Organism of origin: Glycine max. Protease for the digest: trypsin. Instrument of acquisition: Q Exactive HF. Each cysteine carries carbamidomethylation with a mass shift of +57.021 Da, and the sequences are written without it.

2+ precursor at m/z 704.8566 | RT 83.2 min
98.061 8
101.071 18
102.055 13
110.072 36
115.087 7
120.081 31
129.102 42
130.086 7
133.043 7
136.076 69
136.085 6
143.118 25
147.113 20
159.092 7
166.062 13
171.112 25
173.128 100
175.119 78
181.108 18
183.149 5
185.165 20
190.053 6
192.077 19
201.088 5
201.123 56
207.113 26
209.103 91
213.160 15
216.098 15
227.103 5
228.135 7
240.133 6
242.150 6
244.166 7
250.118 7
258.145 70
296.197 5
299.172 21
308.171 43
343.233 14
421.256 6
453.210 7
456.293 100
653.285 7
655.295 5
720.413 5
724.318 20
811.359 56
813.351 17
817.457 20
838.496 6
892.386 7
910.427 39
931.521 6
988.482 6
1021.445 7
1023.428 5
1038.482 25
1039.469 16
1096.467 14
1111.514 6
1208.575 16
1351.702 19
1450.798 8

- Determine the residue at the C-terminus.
  Arginine [R].

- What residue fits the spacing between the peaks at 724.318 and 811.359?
  The separation is 87.041, consistent with serine (S) at residue mass 87.032.

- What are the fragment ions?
  175.12 y1
453.21 y3
653.29 y5
724.32 y6
811.36 y7
910.43 y8
1038.48 y9
1208.58 y11
201.12 b2
258.15 b3
1021.45 y9-NH3
240.13 b3-H2O
173.13 a2
299.17 int. GLQ
101.07 imm Q
102.06 imm E
136.08 imm Y

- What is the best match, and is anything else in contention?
  SLGLQVSAAEYDR
How sure: 99%

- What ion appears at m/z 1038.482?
  The signal at m/z 1038.482 is annotated y9: the last 9 residues (QVSAAEYDR), charge 1+.

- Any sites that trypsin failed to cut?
  The peptide contains none.